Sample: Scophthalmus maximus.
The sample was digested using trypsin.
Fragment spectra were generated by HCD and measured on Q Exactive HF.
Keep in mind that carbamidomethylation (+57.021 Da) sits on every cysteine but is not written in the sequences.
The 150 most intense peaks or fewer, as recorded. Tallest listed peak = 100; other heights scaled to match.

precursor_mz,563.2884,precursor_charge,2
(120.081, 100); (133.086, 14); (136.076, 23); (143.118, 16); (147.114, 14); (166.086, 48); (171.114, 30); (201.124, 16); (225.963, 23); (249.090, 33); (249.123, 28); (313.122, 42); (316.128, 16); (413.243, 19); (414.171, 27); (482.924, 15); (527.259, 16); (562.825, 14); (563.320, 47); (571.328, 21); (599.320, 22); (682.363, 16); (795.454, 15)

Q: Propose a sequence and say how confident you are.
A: IGLEWLTM[Oxidation]F
Match probability: 0.99
Next best: nothing close

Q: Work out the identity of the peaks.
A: 120.081 = immonium F | 166.086 = y1 | 313.122 = y2 | 249.090 = TM[Oxidation] internal | 171.114 = b2 | 249.123 = y2-CH4SO | 414.171 = y3 | 599.320 = b5 | 571.328 = a5 | 413.243 = b4 | 527.259 = y4 | 316.128 = EW internal | 143.118 = a2 | 795.454 = b7-H2O

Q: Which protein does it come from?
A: Choline dehydrogenase (CHDH, A0A8D3AK00), residues 399 to 407; number of other genes with the same peptide: 2.

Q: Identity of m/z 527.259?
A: Ion y4 is the peak at m/z 527.259: the last 4 residues (LTMF), charge 1+.